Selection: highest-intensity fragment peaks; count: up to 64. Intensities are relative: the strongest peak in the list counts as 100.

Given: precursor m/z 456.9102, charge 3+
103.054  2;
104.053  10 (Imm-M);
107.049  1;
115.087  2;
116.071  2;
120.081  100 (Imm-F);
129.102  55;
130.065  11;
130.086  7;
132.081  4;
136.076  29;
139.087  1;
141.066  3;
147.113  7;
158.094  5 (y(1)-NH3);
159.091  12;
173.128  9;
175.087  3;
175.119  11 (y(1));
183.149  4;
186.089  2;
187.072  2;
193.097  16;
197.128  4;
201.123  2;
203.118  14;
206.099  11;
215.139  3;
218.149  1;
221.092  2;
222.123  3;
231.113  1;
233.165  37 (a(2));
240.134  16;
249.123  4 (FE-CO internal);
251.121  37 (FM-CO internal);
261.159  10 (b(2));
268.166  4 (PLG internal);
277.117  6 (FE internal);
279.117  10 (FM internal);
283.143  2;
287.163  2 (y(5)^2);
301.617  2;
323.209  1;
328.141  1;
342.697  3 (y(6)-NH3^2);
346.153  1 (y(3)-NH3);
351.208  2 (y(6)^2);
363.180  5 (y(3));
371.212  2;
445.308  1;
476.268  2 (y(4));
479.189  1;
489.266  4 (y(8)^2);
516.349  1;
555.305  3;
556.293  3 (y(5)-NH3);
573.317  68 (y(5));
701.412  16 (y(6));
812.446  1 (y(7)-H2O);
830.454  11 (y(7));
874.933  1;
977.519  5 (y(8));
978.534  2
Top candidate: LFMFEKPLGMR - confident
Calculated monoisotopic mass: 1367.7094 Da
Error: -0.4 ppm
Backbone bonds with an ion: 8 of 10
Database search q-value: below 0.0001
Source protein: ATP phosphoribosyltransferase regulatory subunit (hisZ, A0AA86LW83)
Protein positions: 4-14
Protein's organism: Priestia megaterium
Neutral mass: 1367.709 Da
Residues the ladder does not order: L1-F2, G9-M10

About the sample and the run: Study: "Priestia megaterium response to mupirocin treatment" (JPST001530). Taxonomy: Priestia megaterium NBRC 15308 = ATCC 14581. Sample conditions: strain: NBRC 15308 (ATCC 14581). The peptides come from proteins digested with trypsin. Tandem mass spectra were obtained on Q Exactive.